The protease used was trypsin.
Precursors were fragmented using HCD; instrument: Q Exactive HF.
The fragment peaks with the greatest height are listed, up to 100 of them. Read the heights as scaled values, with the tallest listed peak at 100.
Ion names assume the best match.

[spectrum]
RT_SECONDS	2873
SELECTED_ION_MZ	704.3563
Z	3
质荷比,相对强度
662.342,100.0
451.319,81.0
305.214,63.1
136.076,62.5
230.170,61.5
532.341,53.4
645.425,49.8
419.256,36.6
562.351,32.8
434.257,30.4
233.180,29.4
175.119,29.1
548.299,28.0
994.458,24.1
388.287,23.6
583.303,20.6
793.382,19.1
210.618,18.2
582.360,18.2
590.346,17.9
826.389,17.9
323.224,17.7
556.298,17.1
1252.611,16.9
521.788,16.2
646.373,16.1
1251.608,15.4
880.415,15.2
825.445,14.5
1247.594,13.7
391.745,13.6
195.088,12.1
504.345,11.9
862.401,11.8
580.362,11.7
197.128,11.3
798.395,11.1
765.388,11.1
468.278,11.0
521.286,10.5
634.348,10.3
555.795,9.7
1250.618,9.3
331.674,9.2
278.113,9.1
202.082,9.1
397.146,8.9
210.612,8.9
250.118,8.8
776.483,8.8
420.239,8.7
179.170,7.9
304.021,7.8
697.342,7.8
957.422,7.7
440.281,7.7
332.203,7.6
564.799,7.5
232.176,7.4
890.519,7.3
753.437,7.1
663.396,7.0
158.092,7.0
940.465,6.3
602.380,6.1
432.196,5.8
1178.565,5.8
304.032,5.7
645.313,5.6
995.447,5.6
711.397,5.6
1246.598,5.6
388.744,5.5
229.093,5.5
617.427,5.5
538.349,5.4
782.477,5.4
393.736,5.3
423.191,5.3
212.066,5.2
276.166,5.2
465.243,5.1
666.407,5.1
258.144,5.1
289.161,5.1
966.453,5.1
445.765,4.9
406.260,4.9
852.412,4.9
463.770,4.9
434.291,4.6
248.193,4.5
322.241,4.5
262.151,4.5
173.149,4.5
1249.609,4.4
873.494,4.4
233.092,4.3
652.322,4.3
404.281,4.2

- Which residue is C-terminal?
  Residue: lysine (K).

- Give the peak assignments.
  451.319 -> y1 +K[TMTpro] | 580.362 -> y2 +E | 434.257 -> b1 +[TMTpro]-E | 548.299 -> b2 +N | 662.342 -> b3 +N | 793.382 -> b4 +M | 880.415 -> b5 +S | 994.458 -> b6 +N | 434.291 -> y1-17 | 562.351 -> y2-18 | 663.396 -> y3-64 | 776.483 -> y4-64 | 645.313 -> b3-17 | 862.401 -> b5-18 | 406.260 -> a1 | 634.348 -> a3 | 765.388 -> a4 | 136.076 -> imm. Y | 305.214 -> whole tag

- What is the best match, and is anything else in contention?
  [TMTpro]-ENNMSNYNLM[Oxidation]EK[TMTpro]
Match confidence: high, 90%